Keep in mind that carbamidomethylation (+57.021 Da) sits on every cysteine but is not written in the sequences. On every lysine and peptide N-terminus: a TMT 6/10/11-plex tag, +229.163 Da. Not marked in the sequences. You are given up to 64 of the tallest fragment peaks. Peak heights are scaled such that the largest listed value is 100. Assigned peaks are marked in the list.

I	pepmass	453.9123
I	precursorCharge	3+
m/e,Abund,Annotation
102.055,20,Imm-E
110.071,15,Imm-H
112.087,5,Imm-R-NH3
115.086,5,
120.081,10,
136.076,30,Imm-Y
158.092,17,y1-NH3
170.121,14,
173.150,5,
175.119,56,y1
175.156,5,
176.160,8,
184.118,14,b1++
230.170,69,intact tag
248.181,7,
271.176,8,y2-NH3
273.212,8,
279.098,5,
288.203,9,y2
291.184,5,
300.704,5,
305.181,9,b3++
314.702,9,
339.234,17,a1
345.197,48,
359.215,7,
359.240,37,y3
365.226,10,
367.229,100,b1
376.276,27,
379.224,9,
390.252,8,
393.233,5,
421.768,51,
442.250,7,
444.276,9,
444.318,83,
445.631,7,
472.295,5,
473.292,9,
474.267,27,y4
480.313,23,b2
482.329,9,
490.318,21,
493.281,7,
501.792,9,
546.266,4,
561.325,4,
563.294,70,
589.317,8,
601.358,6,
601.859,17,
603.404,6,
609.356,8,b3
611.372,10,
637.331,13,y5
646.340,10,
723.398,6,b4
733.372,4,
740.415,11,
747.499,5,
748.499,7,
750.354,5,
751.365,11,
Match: HLENYDAIR (confidence 0.99)
Formula: C57[13C]4H95N16[15N]O18
Theoretical neutral mass: 1358.7146 Da
Error: +0.4 ppm
Protein: Ubiquitin carboxyl-terminal hydrolase isozyme L3 (Uchl3, Q91Y78)
Species: Rattus norvegicus
Order not fixed by the main ion series: none

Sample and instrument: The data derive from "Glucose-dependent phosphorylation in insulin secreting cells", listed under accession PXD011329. Organism: Rattus norvegicus. Experimental condition: strain: INS-1E; material: cell lysate; medium: Krebs-Ringer bicarbonate HEPES buffer; multiplexed conditions: high glucose 16.7 mM and low glucose 2.5 mM at 5, 30 and 60 min. Enzyme used for proteolysis: trypsin. Spectrometer: LTQ Orbitrap Elite.